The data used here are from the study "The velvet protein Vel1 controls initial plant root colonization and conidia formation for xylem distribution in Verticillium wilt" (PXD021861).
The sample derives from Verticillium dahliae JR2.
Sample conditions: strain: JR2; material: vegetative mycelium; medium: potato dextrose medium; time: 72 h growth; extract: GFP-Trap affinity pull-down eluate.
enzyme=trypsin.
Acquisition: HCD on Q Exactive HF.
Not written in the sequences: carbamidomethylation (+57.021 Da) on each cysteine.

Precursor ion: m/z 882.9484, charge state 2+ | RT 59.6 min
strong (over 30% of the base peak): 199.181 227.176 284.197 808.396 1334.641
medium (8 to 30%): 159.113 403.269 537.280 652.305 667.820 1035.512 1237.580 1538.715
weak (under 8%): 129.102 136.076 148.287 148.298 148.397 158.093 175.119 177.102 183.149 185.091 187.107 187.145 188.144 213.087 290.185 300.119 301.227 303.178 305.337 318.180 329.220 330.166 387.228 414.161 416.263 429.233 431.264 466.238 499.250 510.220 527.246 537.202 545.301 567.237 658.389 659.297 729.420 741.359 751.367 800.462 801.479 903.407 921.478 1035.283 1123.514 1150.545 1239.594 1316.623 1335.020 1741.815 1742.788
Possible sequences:
1) ILGFPSDNLGVDAYGAR (firm)
Modified residues: none | Chemical formula: C79H121N21O25 | Precursor error: -1.1 ppm | Intensity explained: 83% | Protein: Uncharacterized protein (BJF96_g8977, A0A2J8BSG9) | Measured neutral mass: 1763.882 Da | Residues the ladder does not order: G15-A16
Fragment matches:
ion	m/z
y_13	1334.641
b_3	284.197
b_2	227.176
y_8	808.396
a_2	199.181
y_5	537.280
y_10	1035.512
a_4	403.269
y_12	1237.580
y_15	1538.715
y_13++	667.820
y_6	652.305
y_11	1150.545
y_9	921.478
int. PSDNL	527.246
y_1	175.119
int. PSDN	414.161
y_7	751.367
y_13-H2O	1316.623
int. PSD	300.119
y_3	303.178
y_4	466.238
int. PS	185.091
int. LGF	318.180
b_4	431.264
Imm-Y	136.076
y_14++	741.359
y_1-NH3	158.093
y_13-NH3++	659.297